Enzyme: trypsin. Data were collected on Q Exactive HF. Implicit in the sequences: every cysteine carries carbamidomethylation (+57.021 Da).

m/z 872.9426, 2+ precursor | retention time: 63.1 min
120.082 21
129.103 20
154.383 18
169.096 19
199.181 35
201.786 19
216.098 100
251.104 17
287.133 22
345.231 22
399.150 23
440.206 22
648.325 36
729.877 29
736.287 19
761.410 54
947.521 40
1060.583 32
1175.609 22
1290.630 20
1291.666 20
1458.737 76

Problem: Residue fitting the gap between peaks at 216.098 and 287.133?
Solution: The spacing comes out at 71.035. That corresponds to alanine (A), residue mass 71.037.

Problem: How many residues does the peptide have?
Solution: It contains 17 residues.

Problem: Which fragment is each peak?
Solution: y3 +VAR (345.23) | y6 +SSE (648.33) | y7 +L (761.41) | y9 +SV (947.52) | y10 +L (1060.58) | y11 +D (1175.61) | y12 +D (1290.63) | y14 +PA (1458.74) | y14²⁺ (729.88) | b2 +SQ (216.10) | b3 +A (287.13) | internal AP (169.10) | internal PADD (399.15)

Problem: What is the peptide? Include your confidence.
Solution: SQAPADDLSVLSSEVAR
Match probability: 99%

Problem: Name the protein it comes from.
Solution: Mannosyl-oligosaccharide glucosidase (ASPBRDRAFT_131651, A0A1L9UC48), residues 22 to 38.